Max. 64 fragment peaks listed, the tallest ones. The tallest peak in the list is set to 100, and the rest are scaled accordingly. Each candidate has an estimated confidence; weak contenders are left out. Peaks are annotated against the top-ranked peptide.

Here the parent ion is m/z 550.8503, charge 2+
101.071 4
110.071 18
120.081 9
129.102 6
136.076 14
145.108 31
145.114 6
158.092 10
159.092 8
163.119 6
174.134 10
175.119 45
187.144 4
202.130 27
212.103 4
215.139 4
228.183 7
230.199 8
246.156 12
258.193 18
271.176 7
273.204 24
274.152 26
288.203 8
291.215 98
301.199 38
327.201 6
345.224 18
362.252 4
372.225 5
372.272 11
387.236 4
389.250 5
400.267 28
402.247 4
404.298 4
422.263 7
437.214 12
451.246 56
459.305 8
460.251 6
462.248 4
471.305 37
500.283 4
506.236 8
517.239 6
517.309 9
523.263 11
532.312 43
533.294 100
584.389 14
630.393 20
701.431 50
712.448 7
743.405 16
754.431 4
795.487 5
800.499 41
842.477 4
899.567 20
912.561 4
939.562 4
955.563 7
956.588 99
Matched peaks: [(175.119, "y1 +R"), (288.203, "y2 +L"), (389.250, "y3 +T"), (517.309, "y4 +Q"), (630.393, "y5 +L"), (701.431, "y6 +A"), (800.499, "y7 +V"), (899.567, "y8 +V"), (202.130, "b1 +[iTRAQ4plex]-G"), (301.199, "b2 +V"), (400.267, "b3 +V"), (471.305, "b4 +A"), (584.389, "b5 +L"), (712.448, "b6 +Q"), (158.092, "y1-NH3"), (271.176, "y2-NH3"), (372.225, "y3-NH3"), (500.283, "y4-NH3"), (795.487, "b7-H2O"), (174.134, "a1"), (273.204, "a2"), (372.272, "a3"), (101.071, "immonium Q"), (145.108, "intact tag")]
Proposed peptide: [iTRAQ4plex]-GVVALQTLR
ID confidence: 99%
Modified residues: an iTRAQ 4-plex tag on the N-terminus | Formula: C46[13C]3H89N14[15N]O13 | Calculated monoisotopic mass: 1099.6835 Da | Mass error: +2.3 ppm | Explained intensity: 40% | Bond coverage: 8 of 8 | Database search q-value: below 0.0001

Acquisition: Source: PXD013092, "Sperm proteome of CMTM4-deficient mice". Taxon: Mus musculus. Experimental condition: material: sperm; itraq mix: Cmtm4 knockout and wild type. Proteins were digested with trypsin. Data acquired on Q Exactive.